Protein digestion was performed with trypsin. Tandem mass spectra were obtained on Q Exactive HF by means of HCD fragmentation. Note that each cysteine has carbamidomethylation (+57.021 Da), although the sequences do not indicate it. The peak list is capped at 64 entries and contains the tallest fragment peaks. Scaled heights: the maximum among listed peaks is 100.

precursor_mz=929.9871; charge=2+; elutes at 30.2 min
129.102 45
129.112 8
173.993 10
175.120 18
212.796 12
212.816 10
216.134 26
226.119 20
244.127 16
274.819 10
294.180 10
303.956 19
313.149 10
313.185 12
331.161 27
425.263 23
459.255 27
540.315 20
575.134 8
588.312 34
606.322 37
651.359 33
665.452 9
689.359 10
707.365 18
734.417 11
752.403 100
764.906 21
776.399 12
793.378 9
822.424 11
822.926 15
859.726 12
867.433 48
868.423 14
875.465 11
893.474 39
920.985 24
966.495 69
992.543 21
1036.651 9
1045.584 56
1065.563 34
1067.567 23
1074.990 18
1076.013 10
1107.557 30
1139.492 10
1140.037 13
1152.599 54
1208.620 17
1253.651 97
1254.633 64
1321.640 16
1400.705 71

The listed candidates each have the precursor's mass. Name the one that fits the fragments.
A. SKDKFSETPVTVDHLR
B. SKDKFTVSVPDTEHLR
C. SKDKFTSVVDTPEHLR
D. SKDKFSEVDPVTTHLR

C. Matching the b and y ions to the spectrum gives 10 for A, 16 for B, 21 for C and 10 for D.

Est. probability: 99%
Peaks accounted for: {"175.120": "y1", "425.263": "y3", "651.359": "y5", "752.403": "y6", "867.433": "y7", "966.495": "y8", "1065.563": "y9", "1152.599": "y10", "1253.651": "y11", "1400.705": "y12", "764.906": "y13(2+)", "822.424": "y14(2+)", "216.134": "b2", "331.161": "b3", "459.255": "b4", "606.322": "b5", "707.365": "b6", "893.474": "b8", "992.543": "b9", "1107.557": "b10", "1208.620": "b11", "313.149": "b3-18", "588.312": "b5-18", "689.359": "b6-18", "776.399": "b7-18", "875.465": "b8-18", "920.985": "parent-18(2+)", "244.127": "int(KD)", "129.112": "Imm-R", "822.926": "y14(2+) isotope"}